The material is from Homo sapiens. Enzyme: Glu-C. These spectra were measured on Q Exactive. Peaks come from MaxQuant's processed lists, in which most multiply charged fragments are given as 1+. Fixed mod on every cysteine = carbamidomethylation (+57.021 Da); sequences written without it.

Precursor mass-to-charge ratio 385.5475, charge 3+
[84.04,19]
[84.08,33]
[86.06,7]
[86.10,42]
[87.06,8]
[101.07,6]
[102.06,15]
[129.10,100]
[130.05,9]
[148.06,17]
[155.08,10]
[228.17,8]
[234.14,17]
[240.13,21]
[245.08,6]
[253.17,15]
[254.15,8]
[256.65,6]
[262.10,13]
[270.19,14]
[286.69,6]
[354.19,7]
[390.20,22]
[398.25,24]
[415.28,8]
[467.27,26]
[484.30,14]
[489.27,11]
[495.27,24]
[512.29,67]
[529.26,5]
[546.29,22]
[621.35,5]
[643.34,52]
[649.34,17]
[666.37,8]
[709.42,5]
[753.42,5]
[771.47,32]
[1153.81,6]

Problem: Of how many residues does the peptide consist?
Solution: 10 amino acid residues.

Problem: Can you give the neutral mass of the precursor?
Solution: First m/z − 1.00728, then × 3: 1153.621 Da.

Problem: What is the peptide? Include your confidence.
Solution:
#1 LRQNPGVKNE (99%)

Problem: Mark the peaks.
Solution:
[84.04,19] immonium E-18
[84.08,33] immonium K-17
[86.06,7] n/a
[86.10,42] immonium L/I
[87.06,8] immonium N
[101.07,6] immonium Q
[102.06,15] immonium E
[129.10,100] n/a
[130.05,9] y1-18
[148.06,17] y1
[155.08,10] PG internal
[228.17,8] VK internal
[234.14,17] n/a
[240.13,21] n/a
[245.08,6] y2-17
[253.17,15] b2-17
[254.15,8] PGV internal
[256.65,6] b4^2
[262.10,13] y2
[270.19,14] b2
[286.69,6] n/a
[354.19,7] n/a
[390.20,22] y3
[398.25,24] b3
[415.28,8] n/a
[467.27,26] n/a
[484.30,14] a4
[489.27,11] y4
[495.27,24] b4-17
[512.29,67] b4
[529.26,5] y5-17
[546.29,22] y5
[621.35,5] n/a
[643.34,52] y6
[649.34,17] b6-17
[666.37,8] b6
[709.42,5] n/a
[753.42,5] n/a
[771.47,32] n/a
[1153.81,6] n/a

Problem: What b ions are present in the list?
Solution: b2, b3, b4 and b6.